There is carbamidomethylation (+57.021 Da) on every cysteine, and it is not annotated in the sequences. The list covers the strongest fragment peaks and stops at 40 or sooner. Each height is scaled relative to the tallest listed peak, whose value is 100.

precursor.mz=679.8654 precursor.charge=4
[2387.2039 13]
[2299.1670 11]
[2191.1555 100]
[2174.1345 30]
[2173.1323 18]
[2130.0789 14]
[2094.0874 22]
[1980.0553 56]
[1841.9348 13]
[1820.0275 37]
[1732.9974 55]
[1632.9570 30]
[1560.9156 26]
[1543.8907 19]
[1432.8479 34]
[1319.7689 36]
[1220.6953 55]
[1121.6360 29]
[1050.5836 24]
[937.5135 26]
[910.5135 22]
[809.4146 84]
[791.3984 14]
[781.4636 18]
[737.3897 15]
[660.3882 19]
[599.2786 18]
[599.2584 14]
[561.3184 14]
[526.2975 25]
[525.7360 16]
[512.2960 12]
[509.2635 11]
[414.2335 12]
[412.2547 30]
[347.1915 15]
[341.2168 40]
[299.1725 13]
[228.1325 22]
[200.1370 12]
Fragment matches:
- 347.1915: y3
- 599.2786: y5
- 809.4146: y7
- 937.5135: y8
- 1050.5836: y9
- 1121.6360: y10
- 561.3184: y10^2
- 1220.6953: y11
- 1319.7689: y12
- 660.3882: y12^2
- 1432.8479: y13
- 1560.9156: y14
- 1732.9974: y16
- 1820.0275: y17
- 910.5135: y17^2
- 1980.0553: y18
- 2094.0874: y19
- 2191.1555: y20
- 228.1325: b2
- 341.2168: b3
- 412.2547: b4
- 526.2975: b5
- 737.3897: b7
- 791.3984: y7-H2O
- 1543.8907: y14-NH3
- 2173.1323: y20-H2O
- 2174.1345: y20-NH3
- 509.2635: b5-NH3
- 200.1370: a2
- 299.1725: IAN internal
- 414.2335: TAQL internal
Peptide: NIIANPNCSTAQLVVALKPLHDEAK, 0.99
Mods: only the fixed ones
Precursor mass error: -1.9 ppm
Share of listed intensity explained: 87%
Bond coverage: 18 of 24
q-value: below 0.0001
Measured neutral mass: 2715.432 Da
Order not fixed by the main ion series: N1-I2, T10-A11, P19-L20, H21-D22, E23-K25

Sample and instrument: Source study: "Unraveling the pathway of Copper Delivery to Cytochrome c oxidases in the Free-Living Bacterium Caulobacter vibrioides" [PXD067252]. Sample: Caulobacter vibrioides NA1000. Sample conditions: strain: NA1000; material: whole cells. Protease: trypsin. Instrument | timsTOF Pro.